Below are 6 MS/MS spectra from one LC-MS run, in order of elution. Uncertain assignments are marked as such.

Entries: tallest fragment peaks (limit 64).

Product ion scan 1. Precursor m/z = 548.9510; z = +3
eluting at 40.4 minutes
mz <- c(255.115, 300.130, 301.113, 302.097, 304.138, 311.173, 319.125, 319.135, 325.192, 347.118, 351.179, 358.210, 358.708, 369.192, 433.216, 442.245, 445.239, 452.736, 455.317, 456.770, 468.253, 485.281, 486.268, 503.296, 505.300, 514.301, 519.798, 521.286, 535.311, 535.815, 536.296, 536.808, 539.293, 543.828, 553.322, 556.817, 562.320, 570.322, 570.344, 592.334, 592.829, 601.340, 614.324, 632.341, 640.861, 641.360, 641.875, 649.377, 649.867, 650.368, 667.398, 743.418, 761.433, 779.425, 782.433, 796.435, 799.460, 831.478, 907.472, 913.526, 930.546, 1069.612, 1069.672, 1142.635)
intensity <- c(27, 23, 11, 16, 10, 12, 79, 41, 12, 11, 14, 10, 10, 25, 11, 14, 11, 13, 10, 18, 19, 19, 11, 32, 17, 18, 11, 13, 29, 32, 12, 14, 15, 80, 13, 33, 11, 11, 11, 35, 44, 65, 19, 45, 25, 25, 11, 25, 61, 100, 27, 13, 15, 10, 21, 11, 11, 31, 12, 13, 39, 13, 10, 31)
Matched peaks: y4 503.296 | y5 632.341 | y7 831.478 | y8 930.546 | y9++ 543.828 | y10++ 601.340 | y11++ 649.867 | b2 347.118 | y3-NH3 358.210 | y4-H2O 485.281 | y4-NH3 486.268 | y5-H2O 614.324 | y6-NH3 743.418 | y8-NH3 913.526 | y8-H2O++ 456.770 | y9-NH3 1069.612 | y9-NH3++ 535.311 | y10-H2O++ 592.334 | y10-NH3++ 592.829 | y11-H2O++ 640.861 | y11-NH3++ 641.360 | a2 319.125 | internal PN[Deamidated]R 369.192 | internal N[Deamidated]RVA 442.245 | internal PN[Deamidated]RVAK 667.398 | y9-NH3++ isotope 535.815
Leading candidate: C[Carbamidomethyl]WPN[Deamidated]RVAKEQISR, probability 0.95
Theoretical neutral mass: 1643.8202 Da
Intensity explained: 55%
Cleavages seen: 7 of 12
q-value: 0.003
Protein match: NAD-dependent protein deacetylase sirtuin-1 (SIRT1, Q96EB6)
Protein positions: 623-635
Measured neutral mass: 1643.831 Da
Order not shown by the fragments: C1-W2, A7-K8, Q10-R13

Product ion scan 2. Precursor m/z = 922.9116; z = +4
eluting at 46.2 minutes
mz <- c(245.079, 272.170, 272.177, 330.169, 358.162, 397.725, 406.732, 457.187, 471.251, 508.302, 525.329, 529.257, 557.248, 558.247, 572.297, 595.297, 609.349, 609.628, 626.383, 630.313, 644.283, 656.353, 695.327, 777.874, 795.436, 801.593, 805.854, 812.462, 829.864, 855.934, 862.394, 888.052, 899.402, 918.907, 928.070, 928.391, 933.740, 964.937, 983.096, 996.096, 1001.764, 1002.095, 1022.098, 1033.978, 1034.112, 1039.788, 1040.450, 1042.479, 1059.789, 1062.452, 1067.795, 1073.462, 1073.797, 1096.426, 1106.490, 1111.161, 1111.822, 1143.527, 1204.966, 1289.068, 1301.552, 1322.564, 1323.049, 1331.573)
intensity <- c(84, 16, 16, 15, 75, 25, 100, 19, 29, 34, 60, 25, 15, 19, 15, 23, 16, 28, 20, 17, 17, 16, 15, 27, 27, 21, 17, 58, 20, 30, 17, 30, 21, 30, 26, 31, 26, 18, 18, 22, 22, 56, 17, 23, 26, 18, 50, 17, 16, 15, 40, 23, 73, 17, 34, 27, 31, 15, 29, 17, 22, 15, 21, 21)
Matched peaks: y2 272.170 | y4 525.329 | y5 626.383 | y6 812.462 | y6++ 406.732 | y11++ 630.313 | y14++ 777.874 | y15++ 855.934 | y18++ 1042.479 | y18+++ 695.327 | y20++ 1143.527 | y23++ 1331.573 | y23+++ 888.052 | y24+++ 933.740 | y26+++ 1001.764 | y27+++ 1039.788 | y28+++ 1073.462 | y29+++ 1111.161 | b2 245.079 | b3 358.162 | b4 471.251 | b5 572.297 | y4-NH3 508.302 | y5-NH3 609.349 | y6-NH3 795.436 | y6-H2O++ 397.725 | y18-NH3++ 1033.978 | y23-H2O++ 1322.564 | y23-NH3++ 1323.049 | a3 330.169 | y26+++ isotope 1002.095 | y28+++ isotope 1073.797
Leading candidate: DEIITNGFHSC[Carbamidomethyl]ESDEEDRASHASSSDWTPRPR, probability 0.99
Theoretical neutral mass: 3687.5880 Da
Intensity explained: 59%
Cleavages seen: 16 of 31
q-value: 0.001
Protein match: NAD-dependent protein deacetylase sirtuin-1 (SIRT1, Q96EB6)
Protein positions: 150-181
Measured neutral mass: 3687.617 Da
Order not shown by the fragments: D1-E2, G7-F8, S10-E12, S13-D14, E15-D17, A19-H21, A22-D26, P29-R30, P31-R32

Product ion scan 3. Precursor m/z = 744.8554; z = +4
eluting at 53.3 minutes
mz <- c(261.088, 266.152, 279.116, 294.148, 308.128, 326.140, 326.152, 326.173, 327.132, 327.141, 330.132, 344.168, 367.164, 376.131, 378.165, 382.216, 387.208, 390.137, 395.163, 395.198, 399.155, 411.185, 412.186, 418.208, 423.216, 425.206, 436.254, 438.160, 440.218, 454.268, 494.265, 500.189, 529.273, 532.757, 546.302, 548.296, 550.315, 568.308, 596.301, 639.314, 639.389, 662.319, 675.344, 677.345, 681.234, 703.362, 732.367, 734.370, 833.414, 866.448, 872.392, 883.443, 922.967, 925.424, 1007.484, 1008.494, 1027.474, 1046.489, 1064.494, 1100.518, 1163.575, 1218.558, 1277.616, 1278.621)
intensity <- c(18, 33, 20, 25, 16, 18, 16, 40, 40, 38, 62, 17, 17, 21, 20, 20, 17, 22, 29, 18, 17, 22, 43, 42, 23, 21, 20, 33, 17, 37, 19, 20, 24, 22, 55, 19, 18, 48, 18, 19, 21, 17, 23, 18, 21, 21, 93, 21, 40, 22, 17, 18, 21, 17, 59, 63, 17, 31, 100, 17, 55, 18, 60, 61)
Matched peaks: y3 418.208 | y4 546.302 | y5 675.344 | y6 732.367 | y7 833.414 | y9 1007.484 | y10 1064.494 | y10++ 532.757 | y11 1163.575 | y12 1277.616 | y12++ 639.314 | y13++ 703.362 | y17++ 922.967 | b8 872.392 | y4-NH3 529.273 | y10-H2O 1046.489 | b3-NH3 326.140 | b4-H2O 412.186 | b6-H2O 596.301 | internal PDL 326.173 | internal NPD 327.132 | internal AEQ[Deamidated] 330.132 | internal EQ[Deamidated]M 390.137 | internal NPDL 440.218 | internal PDLK 454.268 | y9 isotope 1008.494 | y12 isotope 1278.621
Leading candidate: NVESIAEQ[Deamidated]MENPDLKNVGSSTGEKNER, probability 0.65; alternatively NVESIAEQMEN[Deamidated]PDLKNVGSSTGEKNER, probability 0.05; alternatively N[Deamidated]VESIAEQMENPDLKNVGSSTGEKNER, probability 0.05
Measured neutral mass: 2975.392 Da

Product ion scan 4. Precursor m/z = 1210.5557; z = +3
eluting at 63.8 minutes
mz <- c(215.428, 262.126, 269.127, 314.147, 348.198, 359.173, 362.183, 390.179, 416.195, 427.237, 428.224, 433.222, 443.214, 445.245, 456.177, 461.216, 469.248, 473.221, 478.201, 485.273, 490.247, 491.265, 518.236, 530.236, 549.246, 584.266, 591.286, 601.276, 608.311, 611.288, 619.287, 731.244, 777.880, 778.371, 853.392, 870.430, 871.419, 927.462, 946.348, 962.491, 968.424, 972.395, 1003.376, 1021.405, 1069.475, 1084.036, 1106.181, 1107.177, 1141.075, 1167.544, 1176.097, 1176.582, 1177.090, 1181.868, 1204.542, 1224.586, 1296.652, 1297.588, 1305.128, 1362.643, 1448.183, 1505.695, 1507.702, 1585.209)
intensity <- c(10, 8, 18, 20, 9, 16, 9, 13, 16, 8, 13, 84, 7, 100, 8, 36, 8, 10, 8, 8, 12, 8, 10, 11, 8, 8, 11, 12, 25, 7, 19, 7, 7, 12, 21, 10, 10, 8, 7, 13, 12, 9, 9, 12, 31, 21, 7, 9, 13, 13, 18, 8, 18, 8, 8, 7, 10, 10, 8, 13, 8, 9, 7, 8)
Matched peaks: y3 348.198 | y4 445.245 | y5 608.311 | y7 853.392 | y8 968.424 | y9 1069.475 | y11 1297.588 | y15++ 870.430 | y17++ 962.491 | y19++ 1084.036 | y21++ 1176.097 | y26++ 1448.183 | y27++ 1505.695 | y33+++ 1167.544 | b5 314.147 | b6 461.216 | b7 518.236 | b8 619.287 | b12 1021.405 | y4-H2O 427.237 | y4-NH3 428.224 | y5-NH3 591.286 | b6-H2O 443.214 | b8-H2O 601.276 | b12-H2O 1003.376 | a6 433.222 | a7 490.247 | p-NH3+++ 1204.542
Leading candidate: AGGAGFGTDGDDQEAINEAISVKQEVTDMNYPSNK with an M+1 precursor, probability 0.60; alternatively AGGAGFGTDGDDQEAIN[Deamidated]EAISVKQEVTDMNYPSNK, probability 0.15; alternatively AGGAGFGTDGDDQ[Deamidated]EAINEAISVKQEVTDMNYPSNK, probability 0.10
Protein match: NAD-dependent protein deacetylase sirtuin-1 (SIRT1, Q96EB6)
Protein positions: 712-746
Measured neutral mass: 3628.645 Da (M+1 peak)

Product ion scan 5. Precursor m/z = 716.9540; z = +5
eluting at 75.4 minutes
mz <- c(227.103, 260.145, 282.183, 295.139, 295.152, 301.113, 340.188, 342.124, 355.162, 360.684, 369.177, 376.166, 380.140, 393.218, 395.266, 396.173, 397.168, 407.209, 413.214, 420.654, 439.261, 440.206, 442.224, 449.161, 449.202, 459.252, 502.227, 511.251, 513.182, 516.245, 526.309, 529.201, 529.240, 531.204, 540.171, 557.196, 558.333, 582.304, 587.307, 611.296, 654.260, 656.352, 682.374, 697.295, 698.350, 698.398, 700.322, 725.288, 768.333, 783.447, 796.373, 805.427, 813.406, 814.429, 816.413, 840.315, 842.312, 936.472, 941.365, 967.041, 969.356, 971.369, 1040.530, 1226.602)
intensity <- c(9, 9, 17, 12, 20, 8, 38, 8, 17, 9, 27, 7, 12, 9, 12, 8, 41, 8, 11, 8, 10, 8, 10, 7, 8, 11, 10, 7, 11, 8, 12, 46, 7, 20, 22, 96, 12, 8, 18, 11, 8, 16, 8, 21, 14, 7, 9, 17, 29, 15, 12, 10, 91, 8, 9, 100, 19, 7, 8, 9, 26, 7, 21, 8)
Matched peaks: y3 459.252 | y4 587.307 | y6 813.406 | y6++ 407.209 | y8 1040.530 | y10 1226.602 | b3 397.168 | b4 557.196 | b5 654.260 | b6 725.288 | b7 840.315 | b7++ 420.654 | b8 969.356 | y2-NH3 295.152 | y3-NH3 442.224 | y5-H2O 698.350 | y6-NH3 796.373 | b3-NH3 380.140 | b4-NH3 540.171 | a3 369.177 | a4 529.201 | a6 697.295 | a8 941.365 | internal EP 227.103 | internal MK 260.145 | internal PLA 282.183 | internal GEN 301.113 | internal EPL 340.188 | internal PEQ 355.162 | internal PLAI 395.266 | internal PLAIM 526.309
Leading candidate: C[Pyro-carbamidomethyl]PRC[Carbamidomethyl]PADEPLAIMKPEIVFFGENLPEQFHR, probability 0.40
Measured neutral mass: 3579.734 Da

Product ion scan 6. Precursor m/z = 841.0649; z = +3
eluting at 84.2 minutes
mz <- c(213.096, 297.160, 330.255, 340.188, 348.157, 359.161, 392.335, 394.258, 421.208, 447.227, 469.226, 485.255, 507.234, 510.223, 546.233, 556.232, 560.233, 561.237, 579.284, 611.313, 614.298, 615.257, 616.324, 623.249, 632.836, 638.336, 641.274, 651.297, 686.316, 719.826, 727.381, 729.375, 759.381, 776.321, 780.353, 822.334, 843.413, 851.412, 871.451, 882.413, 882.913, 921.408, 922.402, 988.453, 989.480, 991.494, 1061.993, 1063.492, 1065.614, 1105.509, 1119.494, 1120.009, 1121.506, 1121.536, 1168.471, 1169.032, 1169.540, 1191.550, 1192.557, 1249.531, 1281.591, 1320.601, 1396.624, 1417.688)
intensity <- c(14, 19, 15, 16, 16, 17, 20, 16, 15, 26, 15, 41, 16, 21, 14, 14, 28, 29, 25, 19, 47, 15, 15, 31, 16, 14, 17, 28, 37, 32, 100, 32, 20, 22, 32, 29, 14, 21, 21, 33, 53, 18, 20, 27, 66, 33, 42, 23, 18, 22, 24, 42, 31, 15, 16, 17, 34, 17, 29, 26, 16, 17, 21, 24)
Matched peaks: y3 485.255 | y4 614.298 | y5 727.381 | y7 989.480 | y9 1191.550 | y14++ 882.413 | y16++ 988.453 | y17++ 1061.993 | y18++ 1119.494 | y19++ 1169.032 | b8 871.451 | b10 1105.509 | y10-H2O++ 651.297 | internal PQA 297.160 | internal LPD[Cation:Na] 348.157 | internal PDLPD[Cation:Na] 560.233 | y14++ isotope 882.913 | y19++ isotope 1169.540
Leading candidate: LAVDFPDLPDPQAMFDIEYFR with a sodium ion in place of a proton (+21.982 Da) (unlocalised), probability 0.90
Protein match: NAD-dependent protein deacetylase sirtuin-1 (SIRT1, Q96EB6)
Protein positions: 283-303
Measured neutral mass: 2520.173 Da

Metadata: Sample: Homo sapiens. The study examines how the deacetylase Sirt1 binds and deacetylates the tumor suppressor p53, using recombinant proteins expressed in E. coli. Acetylated and non-acetylated p53 variants (monomeric, dimeric, tetrameric) were incubated with Sirt1 and analysed by native MS, time-resolved deacetylation LC-MS and DSBU cross-linking MS. Recorded for this sample: material: recombinant Sirt1; treatment: DSBU cross-linking; extract: AspN and trypsin digest. Protein digestion was performed with trypsin.